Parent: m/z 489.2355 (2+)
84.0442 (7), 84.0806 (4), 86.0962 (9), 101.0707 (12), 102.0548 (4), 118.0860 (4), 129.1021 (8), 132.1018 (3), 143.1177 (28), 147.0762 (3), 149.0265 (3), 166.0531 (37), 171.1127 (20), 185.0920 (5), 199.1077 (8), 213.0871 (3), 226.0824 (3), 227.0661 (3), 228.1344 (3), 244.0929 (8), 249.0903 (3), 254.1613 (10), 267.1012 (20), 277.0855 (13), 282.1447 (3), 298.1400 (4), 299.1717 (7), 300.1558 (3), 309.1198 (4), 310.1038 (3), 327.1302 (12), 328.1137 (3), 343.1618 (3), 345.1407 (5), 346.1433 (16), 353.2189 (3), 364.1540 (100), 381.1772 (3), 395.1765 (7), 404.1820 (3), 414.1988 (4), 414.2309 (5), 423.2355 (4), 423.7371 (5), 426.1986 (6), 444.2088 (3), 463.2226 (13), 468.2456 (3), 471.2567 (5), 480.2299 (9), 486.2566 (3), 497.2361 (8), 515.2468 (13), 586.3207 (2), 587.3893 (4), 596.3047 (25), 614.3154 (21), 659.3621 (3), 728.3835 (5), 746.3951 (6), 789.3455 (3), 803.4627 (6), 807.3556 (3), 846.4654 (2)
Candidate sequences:
1) AVQDTVPTM[Oxidation] - 99%
Modified residues: oxidation on M9; Chemical formula: C40H68N10O16S; Calculated monoisotopic mass: 976.4535 Da; Error: +3.0 ppm; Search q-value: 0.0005; Protein: GDNF-inducible zinc finger protein 1 (GZF1, Q9H116); Residues the ladder does not order: A1-V2
Fragment annotation:
84.0442 7 Imm-Q-NH3
84.0806 4 unknown
86.0962 9 unknown
101.0707 12 Imm-Q
102.0548 4 y1-CH4SO
118.0860 4 unknown
129.1021 8 unknown
132.1018 3 unknown
143.1177 28 a2
147.0762 3 unknown
149.0265 3 unknown
166.0531 37 y1
171.1127 20 b2
185.0920 5 unknown
199.1077 8 PT internal
213.0871 3 unknown
226.0824 3 unknown
227.0661 3 unknown
228.1344 3 VQ internal
244.0929 8 QD internal
249.0903 3 y2-H2O
254.1613 10 unknown
267.1012 20 y2
277.0855 13 unknown
282.1447 3 b3-NH3
298.1400 4 unknown
299.1717 7 b3
300.1558 3 y3-CH4SO
309.1198 4 unknown
310.1038 3 unknown
327.1302 12 QDT-H2O internal
328.1137 3 unknown
343.1618 3 VQD internal
345.1407 5 QDT internal
346.1433 16 y3-H2O
353.2189 3 unknown
364.1540 100 y3
381.1772 3 unknown
395.1765 7 unknown
404.1820 3 unknown
414.1988 4 b4
414.2309 5 unknown
423.2355 4 unknown
423.7371 5 unknown
426.1986 6 unknown
444.2088 3 VQDT internal
463.2226 13 y4
468.2456 3 unknown
471.2567 5 unknown
480.2299 9 precursor-H2O²⁺
486.2566 3 unknown
497.2361 8 b5-H2O
515.2468 13 b5
586.3207 2 a6
587.3893 4 unknown
596.3047 25 b6-H2O
614.3154 21 b6
659.3621 3 unknown
728.3835 5 unknown
746.3951 6 unknown
789.3455 3 y7-H2O
803.4627 6 unknown
807.3556 3 y7
846.4654 2 unknown

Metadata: Source species: Homo sapiens. Experimental condition: run type: fraction series; strain: SK-N-MC expressing HLA-A*02:01; material: cells; health: Ewing sarcoma; treatment: interferon gamma; dose: 100 IU/mL; time: 24 h; extract: HLA class I peptides (bb7.2 immunoprecipitation); fraction: 4. Enzyme field: none; sample not digested. Fragment spectra were generated by HCD and measured on Orbitrap Fusion.